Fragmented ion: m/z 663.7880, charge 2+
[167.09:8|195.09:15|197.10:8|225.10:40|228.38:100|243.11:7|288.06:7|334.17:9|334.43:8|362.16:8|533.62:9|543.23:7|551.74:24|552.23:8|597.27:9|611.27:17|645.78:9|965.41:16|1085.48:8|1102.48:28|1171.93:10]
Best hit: SHHEDRAGHGHS
Confidence: 85%
Mods: none | Chemical formula: C52H75N23O19 | Matched intensity: 46% | Bonds covered: 4 of 11 | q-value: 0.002 | Neutral mass: 1325.561 Da | Specificity: one end was not made by the enzyme
Interpreted peaks: 167.09: int(GH-CO), 195.09: int(GH), 197.10: a2, 225.10: b2, 243.11: y2, 362.16: b3, 543.23: y10-NH3²⁺, 551.74: y10²⁺, 611.27: b11²⁺, 1102.48: y10

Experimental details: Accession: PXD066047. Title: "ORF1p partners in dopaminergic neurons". The study's record names Homo sapiens and Mus musculus. Conditions of this sample: material: differentiated dopaminergic neurons. Enzymatic digestion was performed using trypsin. The mass spectrometer used was Orbitrap Exploris 480, with HCD as the fragmentation method.